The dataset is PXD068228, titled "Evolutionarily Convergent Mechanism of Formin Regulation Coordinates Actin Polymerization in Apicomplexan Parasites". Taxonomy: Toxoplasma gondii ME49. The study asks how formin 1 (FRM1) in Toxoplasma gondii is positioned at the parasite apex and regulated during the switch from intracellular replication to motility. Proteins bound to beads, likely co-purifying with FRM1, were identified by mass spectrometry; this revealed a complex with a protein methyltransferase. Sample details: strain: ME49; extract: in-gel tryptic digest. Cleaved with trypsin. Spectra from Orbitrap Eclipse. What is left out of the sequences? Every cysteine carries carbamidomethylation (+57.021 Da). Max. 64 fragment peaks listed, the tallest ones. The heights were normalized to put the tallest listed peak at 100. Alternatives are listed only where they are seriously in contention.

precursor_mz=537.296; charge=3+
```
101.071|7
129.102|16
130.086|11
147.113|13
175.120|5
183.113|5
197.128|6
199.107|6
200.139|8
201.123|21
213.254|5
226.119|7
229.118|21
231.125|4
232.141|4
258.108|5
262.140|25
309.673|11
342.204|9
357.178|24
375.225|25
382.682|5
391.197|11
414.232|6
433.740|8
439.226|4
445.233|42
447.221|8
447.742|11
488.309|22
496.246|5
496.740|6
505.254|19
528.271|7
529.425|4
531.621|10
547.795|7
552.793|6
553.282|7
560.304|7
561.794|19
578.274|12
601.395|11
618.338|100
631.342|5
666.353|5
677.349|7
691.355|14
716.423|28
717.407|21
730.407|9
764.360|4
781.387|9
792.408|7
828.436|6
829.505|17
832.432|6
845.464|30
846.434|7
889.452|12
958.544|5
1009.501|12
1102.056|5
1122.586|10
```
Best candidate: KKHEEELDLIIDK (99%)
Modified residues: none
Share of listed intensity explained: 59%
Protein's organism: Toxoplasma gondii
Neutral mass: 1608.866 Da
Order not shown by the fragments: H3-E5
Assignments: {"b2++": 129.102, "y1-NH3+": 130.086, "y1+": 147.113, "int(LD-CO)": 201.123, "int(LD)": 229.118, "y2+": 262.140, "int(LDL)": 342.204, "y3+": 375.225, "b6-NH3++": 382.682, "b6++": 391.197, "b7-NH3++": 439.226, "b7++": 447.742, "y4+": 488.309, "b8-H2O++": 496.246, "b8-NH3++": 496.740, "b8++": 505.254, "p-NH3+++": 531.621, "b9-H2O++": 552.793, "b9-NH3++": 553.282, "b9++": 561.794, "y5+": 601.395, "b10++": 618.338, "y11++": 677.349, "y6+": 716.423, "b6-NH3+": 764.360, "b6+": 781.387, "y7+": 829.505, "y8+": 958.544, "b8+": 1009.501, "b9+": 1122.586}